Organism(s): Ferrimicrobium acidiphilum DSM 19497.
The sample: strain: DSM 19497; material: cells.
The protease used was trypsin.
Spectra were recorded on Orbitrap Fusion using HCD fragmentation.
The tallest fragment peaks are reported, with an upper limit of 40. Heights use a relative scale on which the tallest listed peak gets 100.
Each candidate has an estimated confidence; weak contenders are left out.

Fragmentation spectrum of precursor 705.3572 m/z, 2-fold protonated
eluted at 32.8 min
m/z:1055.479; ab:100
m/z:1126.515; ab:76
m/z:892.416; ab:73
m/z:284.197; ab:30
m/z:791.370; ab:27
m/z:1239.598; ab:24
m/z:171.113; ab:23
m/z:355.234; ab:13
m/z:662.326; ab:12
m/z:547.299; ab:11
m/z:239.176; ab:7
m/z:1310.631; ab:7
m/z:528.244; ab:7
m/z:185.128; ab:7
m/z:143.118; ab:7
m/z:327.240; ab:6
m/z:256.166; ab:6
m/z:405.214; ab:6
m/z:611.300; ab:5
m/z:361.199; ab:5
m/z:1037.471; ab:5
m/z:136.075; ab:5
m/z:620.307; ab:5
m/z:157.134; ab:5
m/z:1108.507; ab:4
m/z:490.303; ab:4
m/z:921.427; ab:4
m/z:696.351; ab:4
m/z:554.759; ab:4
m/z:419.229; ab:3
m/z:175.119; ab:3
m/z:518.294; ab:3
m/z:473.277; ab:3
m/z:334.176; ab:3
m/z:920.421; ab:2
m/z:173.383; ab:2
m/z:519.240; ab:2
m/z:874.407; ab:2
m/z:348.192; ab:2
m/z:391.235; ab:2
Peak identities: 175.119 is y1 +R | 361.199 is y2 +W | 547.299 is y4 +SV | 662.326 is y5 +D | 791.370 is y6 +E | 892.416 is y7 +T | 1055.479 is y8 +Y | 528.244 is y8++ | 1126.515 is y9 +A | 1239.598 is y10 +L | 620.307 is y10++ | 1310.631 is y11 +A | 171.113 is b2 +VA | 284.197 is b3 +L | 355.234 is b4 +A | 518.294 is b5 +Y | 874.407 is y7-H2O | 1037.471 is y8-H2O | 519.240 is y8-H2O++ | 1108.507 is y9-H2O | 554.759 is y9-H2O++ | 611.300 is y10-H2O++ | 143.118 is a2 | 327.240 is a4 | 490.303 is a5 | 696.351 is precursor-H2O++ | 157.134 is AL-CO internal | 185.128 is AL internal | 256.166 is ALA internal | 348.192 is LAY internal | 419.229 is ALAY internal | 136.075 is immonium Y
Putative peptide: VALAYTEDSVWR
Assignment confidence: 99%
Chemical formula: C64H96N16O20
Precursor mass error: +0.8 ppm
Intensity explained: 94%
Backbone bonds with an ion: 10 of 11
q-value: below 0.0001
From protein: SnoaL-like domain protein (FEAC_10700, A0A0D8FV33)
Location: 35-46
Species: Ferrimicrobium acidiphilum
Measured neutral mass: 1408.700 Da
Residues whose order the peaks leave open: S9-V10